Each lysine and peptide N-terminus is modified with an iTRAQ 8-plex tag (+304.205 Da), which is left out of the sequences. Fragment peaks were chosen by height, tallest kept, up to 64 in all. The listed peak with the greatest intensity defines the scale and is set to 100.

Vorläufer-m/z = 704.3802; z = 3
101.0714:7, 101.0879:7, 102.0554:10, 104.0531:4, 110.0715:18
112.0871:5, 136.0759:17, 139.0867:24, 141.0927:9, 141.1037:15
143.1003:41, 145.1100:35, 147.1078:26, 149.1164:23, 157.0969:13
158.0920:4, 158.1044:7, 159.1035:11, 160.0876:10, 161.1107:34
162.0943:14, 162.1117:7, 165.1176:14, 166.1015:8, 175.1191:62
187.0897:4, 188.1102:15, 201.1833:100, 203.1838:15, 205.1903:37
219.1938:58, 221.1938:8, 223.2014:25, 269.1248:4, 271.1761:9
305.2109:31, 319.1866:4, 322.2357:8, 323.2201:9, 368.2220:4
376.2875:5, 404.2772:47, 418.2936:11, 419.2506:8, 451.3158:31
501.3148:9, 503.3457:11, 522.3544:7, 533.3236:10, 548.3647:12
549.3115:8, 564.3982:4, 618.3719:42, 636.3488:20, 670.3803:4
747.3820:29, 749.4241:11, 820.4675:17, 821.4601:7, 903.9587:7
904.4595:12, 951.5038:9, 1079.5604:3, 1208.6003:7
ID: VVDEREQMAISGGFIR (confidence 99%)
Formula: C84[13C]7H151N26[15N]O28S
Calculated monoisotopic mass: 2110.1148 Da
Precursor mass error: +1.9 ppm
Matched intensity: 33%
Bonds covered: 11 of 15
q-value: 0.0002
Neutral mass: 2110.119 Da
Fragment matches: {"Q immonium": 101.0714, "E immonium": 102.0554, "M immonium": 104.0531, "R-17 immonium": 112.0871, "y1-17": 158.0920, "y1": 175.1191, "y2-17": 271.1761, "intact tag": 305.2109, "a1": 376.2875, "b1": 404.2772, "b2": 503.3457, "y5": 549.3115, "b3": 618.3719, "y6": 636.3488, "y13^2": 747.3820, "y7": 749.4241, "y8": 820.4675, "b14-17^2": 903.9587, "b14-17^2 iso1": 904.4595, "y9": 951.5038, "y10": 1079.5604, "y11": 1208.6003}

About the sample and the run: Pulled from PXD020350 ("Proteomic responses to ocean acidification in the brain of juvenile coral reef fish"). In terms of species, the sample is from Acanthochromis polyacanthus. The sample: material: whole brain; time: juvenile, 5 weeks old; extract: protein, tryptic peptides, SCX fractionated; mixed channels: control and elevated CO2 (short-term, long-term, inter-generational) for sensitive and tolerant parental phenotypes. Protease: trypsin. The data come from Q Exactive HF.